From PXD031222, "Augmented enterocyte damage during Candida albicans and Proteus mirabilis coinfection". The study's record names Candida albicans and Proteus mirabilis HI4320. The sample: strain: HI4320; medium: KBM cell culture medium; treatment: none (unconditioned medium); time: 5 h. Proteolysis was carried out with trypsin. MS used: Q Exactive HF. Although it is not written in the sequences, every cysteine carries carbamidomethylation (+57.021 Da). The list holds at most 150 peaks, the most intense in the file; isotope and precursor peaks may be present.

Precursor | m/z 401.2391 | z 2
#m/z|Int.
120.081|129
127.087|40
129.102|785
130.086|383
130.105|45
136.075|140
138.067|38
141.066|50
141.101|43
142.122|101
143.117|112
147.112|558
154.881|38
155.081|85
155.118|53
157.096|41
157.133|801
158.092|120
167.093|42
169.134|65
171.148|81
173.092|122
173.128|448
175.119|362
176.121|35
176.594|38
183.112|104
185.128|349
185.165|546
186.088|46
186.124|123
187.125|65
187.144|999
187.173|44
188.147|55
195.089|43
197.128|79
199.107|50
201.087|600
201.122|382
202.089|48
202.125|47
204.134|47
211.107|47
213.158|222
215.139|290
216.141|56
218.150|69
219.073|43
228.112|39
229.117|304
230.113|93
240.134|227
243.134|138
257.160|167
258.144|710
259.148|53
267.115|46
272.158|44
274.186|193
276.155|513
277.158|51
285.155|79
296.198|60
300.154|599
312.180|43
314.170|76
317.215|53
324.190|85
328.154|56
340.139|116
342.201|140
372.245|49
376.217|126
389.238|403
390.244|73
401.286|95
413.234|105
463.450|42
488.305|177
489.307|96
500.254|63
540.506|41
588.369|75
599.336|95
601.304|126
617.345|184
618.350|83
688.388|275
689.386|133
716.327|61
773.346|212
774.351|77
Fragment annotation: 129.102 [y_1-H2O], 130.086 [y_1-NH3], 130.105 [y_1-H2O isotope], 147.112 [y_1], 157.133 [a_2], 185.128 [b_2], 258.144 [y_2-H2O], 259.148 [y_2-H2O isotope], 276.155 [y_2], 277.158 [y_2 isotope], 300.154 [int(AEV)], 314.170 [b_3], 324.190 [int(EVI-H2O)], 342.201 [int(EVI)], 389.238 [y_3], 390.244 [y_3 isotope], 413.234 [b_4], 488.305 [y_4], 489.307 [y_4 isotope], 599.336 [y_5-H2O], 617.345 [y_5], 618.350 [y_5 isotope], 688.388 [y_6], 689.386 [y_6 isotope]
Ranked matches:
1. LAEVIEK [50%]
2. IAEVLEK [50%]
Leucine and isoleucine cannot be told apart here.